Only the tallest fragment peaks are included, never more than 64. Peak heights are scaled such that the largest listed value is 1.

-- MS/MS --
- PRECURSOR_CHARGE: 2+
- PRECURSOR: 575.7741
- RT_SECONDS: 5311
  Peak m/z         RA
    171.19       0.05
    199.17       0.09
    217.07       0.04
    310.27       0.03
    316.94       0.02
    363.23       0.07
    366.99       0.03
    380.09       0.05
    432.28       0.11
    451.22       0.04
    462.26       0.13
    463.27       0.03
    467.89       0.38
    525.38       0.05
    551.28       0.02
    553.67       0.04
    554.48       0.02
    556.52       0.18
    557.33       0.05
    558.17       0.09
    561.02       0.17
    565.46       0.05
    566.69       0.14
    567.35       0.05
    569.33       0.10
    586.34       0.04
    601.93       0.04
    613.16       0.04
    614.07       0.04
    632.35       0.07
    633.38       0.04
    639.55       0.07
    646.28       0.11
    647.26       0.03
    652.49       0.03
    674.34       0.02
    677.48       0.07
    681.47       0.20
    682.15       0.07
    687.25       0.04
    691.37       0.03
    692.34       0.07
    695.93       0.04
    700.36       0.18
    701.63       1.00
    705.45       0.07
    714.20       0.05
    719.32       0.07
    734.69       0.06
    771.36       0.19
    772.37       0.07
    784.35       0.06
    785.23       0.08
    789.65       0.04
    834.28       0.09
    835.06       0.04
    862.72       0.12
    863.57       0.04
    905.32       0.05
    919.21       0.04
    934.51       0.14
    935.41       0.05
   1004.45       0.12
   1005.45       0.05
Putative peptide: TDYAMHWVK - 99%
Theoretical neutral mass: 1149.5277 Da | Bond coverage: 7 of 8 | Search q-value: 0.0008
Ions assigned: b2-18 199.17, b2 217.07, b3 380.09, y3 432.28, b4 451.22, y7(2+) 467.89, y4-18 551.28, precursor-18(2+) 566.69, y4 569.33, y5 700.36, b6 719.32, y6 771.36, y6 M+1 772.37, b7 905.32, y7 934.51, y7 M+1 935.41, b8 1004.45, b8 M+1 1005.45

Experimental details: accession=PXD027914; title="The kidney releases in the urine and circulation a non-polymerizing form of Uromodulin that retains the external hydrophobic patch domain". Material from Homo sapiens was analysed. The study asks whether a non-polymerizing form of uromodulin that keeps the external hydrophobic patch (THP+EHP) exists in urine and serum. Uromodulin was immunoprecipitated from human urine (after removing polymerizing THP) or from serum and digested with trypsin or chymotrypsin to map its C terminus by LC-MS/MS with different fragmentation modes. The sample: method: Orbitrap Fusion Lumos, trypsin digest, CID. Digest: trypsin. Fragmentation | CID. Fragment m/z values are accurate only to about 0.5.